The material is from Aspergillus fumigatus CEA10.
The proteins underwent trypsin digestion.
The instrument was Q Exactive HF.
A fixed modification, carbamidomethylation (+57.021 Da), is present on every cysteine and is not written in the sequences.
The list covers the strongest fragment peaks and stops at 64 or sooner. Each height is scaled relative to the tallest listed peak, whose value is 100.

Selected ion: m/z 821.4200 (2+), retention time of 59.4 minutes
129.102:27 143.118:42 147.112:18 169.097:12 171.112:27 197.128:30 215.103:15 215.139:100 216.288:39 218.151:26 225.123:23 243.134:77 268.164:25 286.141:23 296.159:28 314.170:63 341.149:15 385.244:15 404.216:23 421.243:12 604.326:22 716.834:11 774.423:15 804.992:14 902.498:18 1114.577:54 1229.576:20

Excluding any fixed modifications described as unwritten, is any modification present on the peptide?
No, there is none to report.

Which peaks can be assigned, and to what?
129.102 y(1)-H2O | 143.118 int AV-CO | 147.112 y(1) | 171.112 int AV | 215.103 int VD | 215.139 a(2) | 218.151 y(2) | 225.123 b(2)-H2O | 243.134 b(2) | 286.141 int AVD | 296.159 b(3)-H2O | 314.170 b(3) | 404.216 y(4) | 604.326 y(6) | 774.423 y(8) | 902.498 y(9) | 1114.577 y(11)

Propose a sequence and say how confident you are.
ELAVDPDQGLTVGEAK
Chance of being right: 99%
Lower-ranked matches: none found

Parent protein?
P-type Na(+) transporter (KXV57_000929, A0A229YDV5), residues 30 to 45.

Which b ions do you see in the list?
b2 and b3.

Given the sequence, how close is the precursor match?
That is an error of -0.2 ppm, since the calculated m/z is 821.4201.